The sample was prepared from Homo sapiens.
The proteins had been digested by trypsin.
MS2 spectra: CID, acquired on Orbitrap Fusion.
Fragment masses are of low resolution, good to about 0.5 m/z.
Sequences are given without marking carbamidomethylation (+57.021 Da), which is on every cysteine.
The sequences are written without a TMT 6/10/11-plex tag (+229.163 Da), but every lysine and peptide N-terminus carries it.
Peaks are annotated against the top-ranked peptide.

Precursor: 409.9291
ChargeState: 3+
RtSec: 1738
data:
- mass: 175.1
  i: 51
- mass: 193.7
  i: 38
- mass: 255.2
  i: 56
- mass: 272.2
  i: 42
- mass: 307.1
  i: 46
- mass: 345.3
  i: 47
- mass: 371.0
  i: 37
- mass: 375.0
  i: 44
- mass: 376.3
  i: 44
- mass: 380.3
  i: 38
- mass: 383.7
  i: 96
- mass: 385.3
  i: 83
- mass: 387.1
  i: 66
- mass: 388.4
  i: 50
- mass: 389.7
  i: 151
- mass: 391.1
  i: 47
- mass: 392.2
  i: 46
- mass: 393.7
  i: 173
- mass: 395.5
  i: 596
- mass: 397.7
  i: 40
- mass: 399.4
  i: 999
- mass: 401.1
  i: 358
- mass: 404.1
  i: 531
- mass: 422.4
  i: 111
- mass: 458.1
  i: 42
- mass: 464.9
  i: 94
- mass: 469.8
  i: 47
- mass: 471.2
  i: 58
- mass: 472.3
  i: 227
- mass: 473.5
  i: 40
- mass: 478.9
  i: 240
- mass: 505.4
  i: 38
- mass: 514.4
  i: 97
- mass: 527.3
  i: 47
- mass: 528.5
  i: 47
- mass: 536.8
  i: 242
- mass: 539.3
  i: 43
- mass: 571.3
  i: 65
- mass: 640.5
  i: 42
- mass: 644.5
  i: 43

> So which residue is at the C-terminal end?
Arginine, i.e. R.

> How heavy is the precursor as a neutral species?
In daltons, 1226.765, from (m/z − 1.00728) × 3.

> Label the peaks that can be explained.
175.1 → y1
272.2 → y2
385.3 → y3
404.1 → prec-H2O 3+
422.4 → b6 2+
478.9 → b7 2+
527.3 → b8 2+
539.3 → b3-NH3
571.3 → y5

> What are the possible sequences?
{"VRATSVLPR": "95%"}

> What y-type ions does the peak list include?
y1, y2, y3 and y5.

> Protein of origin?
Spermatogenesis-associated protein 7 (SPATA7, Q9P0W8), residues 7 to 15.